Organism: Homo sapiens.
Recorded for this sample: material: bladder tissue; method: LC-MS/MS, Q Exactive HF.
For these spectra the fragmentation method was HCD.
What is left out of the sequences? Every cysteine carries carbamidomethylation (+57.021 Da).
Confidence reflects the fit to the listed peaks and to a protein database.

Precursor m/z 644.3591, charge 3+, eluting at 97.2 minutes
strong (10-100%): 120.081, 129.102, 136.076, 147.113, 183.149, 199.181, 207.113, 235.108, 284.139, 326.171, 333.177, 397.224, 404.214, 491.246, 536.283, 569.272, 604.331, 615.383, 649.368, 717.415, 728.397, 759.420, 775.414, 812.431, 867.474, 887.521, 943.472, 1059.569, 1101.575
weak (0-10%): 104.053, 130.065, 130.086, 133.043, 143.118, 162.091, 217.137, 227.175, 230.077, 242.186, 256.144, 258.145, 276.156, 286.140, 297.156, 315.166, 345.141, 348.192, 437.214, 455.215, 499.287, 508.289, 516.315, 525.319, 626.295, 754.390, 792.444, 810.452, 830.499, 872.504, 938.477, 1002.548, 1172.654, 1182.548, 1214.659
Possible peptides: {"SFLKPWLGDGLLLSAGEK": "very strong, 99%"}
Mods: none
Monoisotopic mass: 1930.0564 Da
Precursor mass error: -0.5 ppm
Matched intensity: 73%
Bond coverage: 15 of 17
Taxon: Homo sapiens
Measured neutral mass: 1930.055 Da
Stretches of unproven order: S1-F2, P5-W6
Fragment matches: 147.113 y1, 276.156 y2, 333.177 y3, 404.214 y4, 491.246 y5, 604.331 y6, 717.415 y7, 830.499 y8, 887.521 y9, 1002.548 y10, 1059.569 y11, 1172.654 y12, 728.397 y14++, 792.444 y15++, 235.108 b2, 348.192 b3, 759.420 b6, 872.504 b7, 1101.575 b10, 1214.659 b11, 129.102 y1-H2O, 130.086 y1-NH3, 258.145 y2-H2O, 315.166 y3-H2O, 207.113 a2, 199.181 internal LL-CO, 227.175 internal LL, 230.077 internal GDG, 242.186 internal LK, 256.144 internal PW-CO, 284.139 internal PW, 286.140 internal LGD, 345.141 internal SAGE, 397.224 internal PWL, 525.319 internal LKPW, 569.272 internal PWLGD, 626.295 internal PWLGDG, 120.081 imm. F